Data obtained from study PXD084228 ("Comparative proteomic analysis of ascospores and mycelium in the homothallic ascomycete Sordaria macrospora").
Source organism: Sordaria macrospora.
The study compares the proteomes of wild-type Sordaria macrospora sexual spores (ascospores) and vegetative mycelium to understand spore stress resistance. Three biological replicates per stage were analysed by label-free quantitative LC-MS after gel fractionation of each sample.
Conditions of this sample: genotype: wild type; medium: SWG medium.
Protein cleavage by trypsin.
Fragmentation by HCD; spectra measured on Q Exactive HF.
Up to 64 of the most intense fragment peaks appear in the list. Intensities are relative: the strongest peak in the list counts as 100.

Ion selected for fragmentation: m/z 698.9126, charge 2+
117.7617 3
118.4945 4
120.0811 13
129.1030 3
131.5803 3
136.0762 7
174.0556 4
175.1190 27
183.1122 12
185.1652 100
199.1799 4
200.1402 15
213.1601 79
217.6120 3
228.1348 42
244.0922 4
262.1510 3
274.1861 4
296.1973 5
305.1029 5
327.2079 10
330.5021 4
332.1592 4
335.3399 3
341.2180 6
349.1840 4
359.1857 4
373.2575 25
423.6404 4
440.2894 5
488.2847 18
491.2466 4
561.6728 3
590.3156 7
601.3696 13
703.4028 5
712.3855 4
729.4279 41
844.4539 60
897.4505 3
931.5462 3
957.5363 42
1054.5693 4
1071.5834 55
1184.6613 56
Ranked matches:
- IVLNLDQLDVVR [0.99]
Elemental formula: C62H109N17O19
Calculated mass: 1395.8086 Da
Error: +1.5 ppm
Share of listed intensity explained: 82%
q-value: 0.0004
Protein: mRNA decay factor PAT1 domain-containing protein (SMACR_04662, A0A8S8ZVE5)
Ions assigned: {"175.1190": "y1", "274.1861": "y2", "373.2575": "y3", "488.2847": "y4", "601.3696": "y5", "729.4279": "y6", "844.4539": "y7", "957.5363": "y8", "1071.5834": "y9", "1184.6613": "y10", "213.1601": "b2", "440.2894": "b4", "1054.5693": "y9-17", "185.1652": "a2", "200.1402": "internal-LN-28", "228.1348": "internal-LN", "244.0922": "internal-DQ", "341.2180": "internal-LNL"}